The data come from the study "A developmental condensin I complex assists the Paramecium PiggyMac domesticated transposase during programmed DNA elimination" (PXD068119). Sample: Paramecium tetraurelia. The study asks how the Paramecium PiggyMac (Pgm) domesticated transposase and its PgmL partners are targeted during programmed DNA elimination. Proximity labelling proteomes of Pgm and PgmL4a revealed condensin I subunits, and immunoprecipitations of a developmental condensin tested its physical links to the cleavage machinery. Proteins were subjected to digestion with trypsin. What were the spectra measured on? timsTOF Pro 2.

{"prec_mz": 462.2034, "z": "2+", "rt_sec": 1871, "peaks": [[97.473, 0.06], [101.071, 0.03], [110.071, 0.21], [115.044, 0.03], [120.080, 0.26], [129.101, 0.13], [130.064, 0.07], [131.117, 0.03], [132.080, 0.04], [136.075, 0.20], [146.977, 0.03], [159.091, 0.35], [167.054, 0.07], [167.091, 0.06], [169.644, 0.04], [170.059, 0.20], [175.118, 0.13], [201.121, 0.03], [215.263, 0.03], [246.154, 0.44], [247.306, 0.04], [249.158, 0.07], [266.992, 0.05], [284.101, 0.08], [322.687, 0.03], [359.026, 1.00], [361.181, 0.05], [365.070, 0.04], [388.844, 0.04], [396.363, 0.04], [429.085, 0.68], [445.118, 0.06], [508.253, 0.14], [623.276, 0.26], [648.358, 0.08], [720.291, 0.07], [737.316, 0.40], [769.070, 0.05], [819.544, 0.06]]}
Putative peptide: WNDFDAR
Est. probability: 0.99
Modified residues: none
Chemical formula: C41H54N12O13
Calculated mass: 922.3933 Da
Share of listed intensity explained: 39%
Bonds covered: 6 of 6
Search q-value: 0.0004
From protein: Chromosome undetermined scaffold_32, whole genome shotgun sequence (KdB1, Q3SD84)
Location: 241-247
Species: Paramecium tetraurelia
Fragment ions: 175.118 y_1+ +R, 246.154 y_2+ +A, 361.181 y_3+ +D, 508.253 y_4+ +F, 623.276 y_5+ +D, 737.316 y_6+ +N, 720.291 y_6-NH3+, 284.101 b_2-NH3+, 120.080 Imm-F, 159.091 Imm-W